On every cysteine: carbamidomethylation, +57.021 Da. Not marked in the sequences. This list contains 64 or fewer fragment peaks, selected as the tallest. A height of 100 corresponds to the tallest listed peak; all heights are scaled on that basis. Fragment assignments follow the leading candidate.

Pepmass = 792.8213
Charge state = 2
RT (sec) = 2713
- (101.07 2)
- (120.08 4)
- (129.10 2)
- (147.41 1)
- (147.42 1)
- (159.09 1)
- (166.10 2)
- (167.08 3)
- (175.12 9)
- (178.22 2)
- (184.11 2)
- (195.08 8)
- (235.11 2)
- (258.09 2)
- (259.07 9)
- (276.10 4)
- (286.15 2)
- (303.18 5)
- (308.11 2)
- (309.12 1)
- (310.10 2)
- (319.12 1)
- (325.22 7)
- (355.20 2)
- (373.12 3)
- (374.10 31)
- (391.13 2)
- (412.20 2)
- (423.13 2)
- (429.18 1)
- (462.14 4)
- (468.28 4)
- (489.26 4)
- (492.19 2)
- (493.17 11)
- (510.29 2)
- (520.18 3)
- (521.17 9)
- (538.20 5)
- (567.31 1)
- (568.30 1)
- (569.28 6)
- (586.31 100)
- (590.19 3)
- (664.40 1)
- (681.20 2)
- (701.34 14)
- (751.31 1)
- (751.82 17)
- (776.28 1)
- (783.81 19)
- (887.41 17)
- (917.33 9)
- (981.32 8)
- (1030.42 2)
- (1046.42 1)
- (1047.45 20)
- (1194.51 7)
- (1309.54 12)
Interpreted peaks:
* 175.12 = y1
* 303.18 = y2
* 489.26 = y3
* 586.31 = y4
* 701.34 = y5
* 887.41 = y6
* 1047.45 = y7
* 1194.51 = y8
* 1309.54 = y9
* 276.10 = b2
* 391.13 = b3
* 538.20 = b4
* 286.15 = y2-NH3
* 568.30 = y4-H2O
* 569.28 = y4-NH3
* 1030.42 = y7-NH3
* 258.09 = b2-H2O
* 259.07 = b2-NH3
* 373.12 = b3-H2O
* 374.10 = b3-NH3
* 520.18 = b4-H2O
* 521.17 = b4-NH3
* 681.20 = b5-NH3
* 981.32 = b7-H2O
* 101.07 = a1
* 783.81 = parent-H2O 2+
* 308.11 = internal-FC
* 412.20 = internal-PWQ
* 423.13 = internal-DFC
* 462.14 = internal-CWD
* 120.08 = imm(F)
* 159.09 = imm(W)
Match: QM(ox)DFCWDPWQR, high, 99%
Modifications: oxidation on M2 | Calculated monoisotopic mass: 1583.6286 Da | Mass error: -0.3 ppm | Matched intensity: 77% | Bonds covered: 9 of 10 | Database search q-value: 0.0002

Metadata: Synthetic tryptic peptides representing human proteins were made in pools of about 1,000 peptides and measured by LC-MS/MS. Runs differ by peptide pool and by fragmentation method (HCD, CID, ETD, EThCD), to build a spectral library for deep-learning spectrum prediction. Sample details: run type: standard; material: synthetic tryptic peptide pool. MS instrument: Orbitrap Fusion ETD | fragmentation: HCD. These are synthetic peptides, not a digest.